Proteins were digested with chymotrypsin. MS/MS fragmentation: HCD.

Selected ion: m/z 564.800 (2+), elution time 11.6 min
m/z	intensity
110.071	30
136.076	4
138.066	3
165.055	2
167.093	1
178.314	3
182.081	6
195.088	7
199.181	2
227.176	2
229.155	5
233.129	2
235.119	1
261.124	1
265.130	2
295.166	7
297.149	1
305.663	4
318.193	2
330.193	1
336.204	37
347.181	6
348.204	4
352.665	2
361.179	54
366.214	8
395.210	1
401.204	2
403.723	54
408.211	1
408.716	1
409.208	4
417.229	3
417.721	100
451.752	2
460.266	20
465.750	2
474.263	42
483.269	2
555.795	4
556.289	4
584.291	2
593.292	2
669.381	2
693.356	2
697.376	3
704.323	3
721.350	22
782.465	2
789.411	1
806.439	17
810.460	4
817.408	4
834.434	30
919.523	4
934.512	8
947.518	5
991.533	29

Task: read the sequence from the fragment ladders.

Precursor: m/z 564.800; charge: 2+; neutral mass: 1127.585 Da.

For the y series, read from the C-terminus and start from water plus a proton (19.018):
y1 182.081: +163.063 = Y
y2 295.166: +113.085 = L/I
y 934.512: +639.346 = an open gap
y 991.533: +57.021 = G
From the end of the y ladder to the whole peptide (MH+): 137.06 = H

The b series goes from the N-terminus, and its starting value is a proton (1.007):
b2 195.088: +194.081 = a mass that would fit G + H
b4 408.211: +213.123 = a mass that would fit G + R, or N + V
b6 593.292: +185.081 = a mass that would fit A + N, or G + Q
b7 721.350: +128.058 = Q
b8 834.434: +113.084 = L/I
b9 947.518: +113.084 = L/I
Taking water and the last b ion from MH+ leaves 163.06 = Y

What the steps support is HG{213.123}{185.081}QLLY; they leave the rest open. Read L as L or I.

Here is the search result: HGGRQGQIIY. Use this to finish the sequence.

GR accounts for the 213.123 gap (calc. 213.123).
QG accounts for the 185.081 gap (calc. 185.080).
The peptide's calculated mass is 1127.584 Da.

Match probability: 99%
Assigned peaks:
- b8^2, 417.721
- b7^2, 361.179
- b9^2, 474.263
- imm. H, 110.071
- b8, 834.434
- y9, 991.533
- b7, 721.350
- a8, 806.439
- y8, 934.512
- b2, 195.088
- y2, 295.166
- y1, 182.081
- b9, 947.518
- precursor-H2O^2, 555.795
- imm. Y, 136.076
- precursor-NH3^2, 556.289
- a9, 919.523
- b8-NH3, 817.408
- b8-NH3^2, 409.208
- b7-NH3, 704.323
- b7-NH3^2, 352.665
- II-CO internal, 199.181
- a7, 693.356
- b6, 593.292
- II internal, 227.176
- b9-NH3^2, 465.750
- b8-H2O^2, 408.716
- b4, 408.211
- b6^2, 297.149
- a2, 167.093